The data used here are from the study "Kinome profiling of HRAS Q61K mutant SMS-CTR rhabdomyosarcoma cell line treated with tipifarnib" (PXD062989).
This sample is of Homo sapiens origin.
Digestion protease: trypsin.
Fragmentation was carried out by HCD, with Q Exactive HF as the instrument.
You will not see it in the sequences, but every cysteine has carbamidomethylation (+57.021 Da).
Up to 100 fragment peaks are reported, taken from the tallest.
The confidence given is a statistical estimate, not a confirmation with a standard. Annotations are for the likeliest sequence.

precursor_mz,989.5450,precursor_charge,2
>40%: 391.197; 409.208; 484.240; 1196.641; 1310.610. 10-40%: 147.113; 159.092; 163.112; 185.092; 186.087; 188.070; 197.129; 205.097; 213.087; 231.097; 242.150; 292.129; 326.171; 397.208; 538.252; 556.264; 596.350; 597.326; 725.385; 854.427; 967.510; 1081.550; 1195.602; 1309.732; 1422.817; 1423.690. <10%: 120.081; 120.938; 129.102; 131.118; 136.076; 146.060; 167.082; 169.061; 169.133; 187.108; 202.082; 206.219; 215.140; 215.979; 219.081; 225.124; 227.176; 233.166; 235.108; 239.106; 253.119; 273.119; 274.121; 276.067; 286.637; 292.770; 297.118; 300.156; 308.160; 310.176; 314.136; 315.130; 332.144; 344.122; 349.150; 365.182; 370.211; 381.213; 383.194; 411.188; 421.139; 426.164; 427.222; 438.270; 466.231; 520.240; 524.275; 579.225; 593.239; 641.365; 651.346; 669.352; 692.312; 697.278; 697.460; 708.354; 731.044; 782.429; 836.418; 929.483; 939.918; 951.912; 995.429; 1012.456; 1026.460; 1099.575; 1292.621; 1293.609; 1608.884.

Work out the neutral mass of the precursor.
M = (m/z − 1.00728) × 2 = 1977.075 Da.

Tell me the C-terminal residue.
Arginine (R).

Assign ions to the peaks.
596.35 (y6) | 725.39 (y7 +E) | 929.48 (y9 +FG) | 1099.58 (y11 +GL) | 1196.64 (y12 +P) | 1309.73 (y13 +L) | 1422.82 (y14 +L) | 1608.88 (y16 +GE) | 242.15 (b2 +LQ) | 370.21 (b3 +Q) | 427.22 (b4 +G) | 556.26 (b5 +E) | 669.35 (b6 +L) | 782.43 (b7 +L) | 708.35 (y7-NH3) | 225.12 (b2-NH3) | 538.25 (b5-H2O) | 651.35 (b6-H2O) | 641.37 (a6) | 297.12 (int(QGE-H2O)) | 300.16 (int(GEL)) | 315.13 (int(QGE)) | 120.08 (Imm-F)

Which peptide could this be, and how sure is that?
LQQGELLPGLFGEPGPLGR
Assignment confidence: confident, 99%
Next best: none